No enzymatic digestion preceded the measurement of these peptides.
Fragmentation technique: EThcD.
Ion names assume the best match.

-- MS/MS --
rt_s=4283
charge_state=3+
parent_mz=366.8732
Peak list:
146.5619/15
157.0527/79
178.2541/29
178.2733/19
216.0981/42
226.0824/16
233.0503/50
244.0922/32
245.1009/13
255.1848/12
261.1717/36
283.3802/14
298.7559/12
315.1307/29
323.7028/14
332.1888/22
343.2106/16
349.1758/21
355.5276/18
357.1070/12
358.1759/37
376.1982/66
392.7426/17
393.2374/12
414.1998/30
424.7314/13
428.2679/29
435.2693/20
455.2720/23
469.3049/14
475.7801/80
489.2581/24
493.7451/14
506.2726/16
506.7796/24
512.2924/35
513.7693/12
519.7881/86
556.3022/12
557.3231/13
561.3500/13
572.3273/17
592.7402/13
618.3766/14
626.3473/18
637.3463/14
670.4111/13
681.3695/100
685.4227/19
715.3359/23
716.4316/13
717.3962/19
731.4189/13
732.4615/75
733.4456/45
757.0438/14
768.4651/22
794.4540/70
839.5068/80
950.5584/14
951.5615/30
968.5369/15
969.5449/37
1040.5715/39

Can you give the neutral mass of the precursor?
Mass (neutral) 1097.598 Da, computed as (m/z − 1.00728) × 3.

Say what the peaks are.
435.2693 [y3 +LRF] | 572.3273 [y4 +H] | 685.4227 [y5 +L] | 343.2106 [y5(2+)] | 392.7426 [y6(2+) +V] | 428.2679 [y7(2+) +A] | 556.3022 [z4] | 768.4651 [z6 +VL] | 839.5068 [z7 +A] | 968.5369 [z8 +E] | 244.0922 [b2 +NE] | 315.1307 [b3 +A] | 414.1998 [b4 +V] | 681.3695 [c6] | 794.4540 [c7 +L] | 950.5584 [c8 +R] | 475.7801 [c8(2+)] | 557.3231 [z4+H] | 226.0824 [b2-H2O] | 216.0981 [a2]

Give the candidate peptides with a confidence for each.
NEAVLHLRF 0.99

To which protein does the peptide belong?
F-box/WD repeat-containing protein 11 (FBXW11, Q9UKB1), residues 320 to 328.

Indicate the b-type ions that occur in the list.
b2, b3 and b4.